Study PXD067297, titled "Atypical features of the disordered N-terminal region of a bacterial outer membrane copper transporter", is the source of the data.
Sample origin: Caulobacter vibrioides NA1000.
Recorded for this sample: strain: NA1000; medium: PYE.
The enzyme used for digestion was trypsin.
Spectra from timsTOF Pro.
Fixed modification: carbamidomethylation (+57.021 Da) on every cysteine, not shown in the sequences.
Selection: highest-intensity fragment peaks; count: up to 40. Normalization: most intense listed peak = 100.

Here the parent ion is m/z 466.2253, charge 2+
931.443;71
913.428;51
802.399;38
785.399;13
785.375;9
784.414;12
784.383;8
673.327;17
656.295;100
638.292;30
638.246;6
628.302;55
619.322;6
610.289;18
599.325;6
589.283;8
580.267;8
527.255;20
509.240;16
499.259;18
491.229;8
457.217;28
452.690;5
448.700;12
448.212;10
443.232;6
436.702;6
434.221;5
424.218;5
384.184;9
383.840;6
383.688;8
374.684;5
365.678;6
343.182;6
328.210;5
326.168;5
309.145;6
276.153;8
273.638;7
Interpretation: EGRPSEKE
Confidence in the match: high, 98%
Close rivals: none found
Molecular formula: C37H62N12O16
Error: -5.0 ppm
Bond coverage: 5 of 7
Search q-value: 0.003
Protein match: Polyribonucleotide nucleotidyltransferase (pnp, B8GWZ0)
Location: 81-88
Precursor neutral mass: 930.436 Da
Stretches of unproven order: G2-R3, P4-S5
Peak assignments: y2 276.153, b7-H2O^2+ 383.688, b7-NH3^2+ 384.184, precursor-H2O^2+ 457.217, a5 499.259, b5-H2O 509.240, b5 527.255, y5 589.283, a6 628.302, b6-H2O 638.292, b6 656.295, b7 784.383, y7-NH3 785.375, y7 802.399, precursor 931.443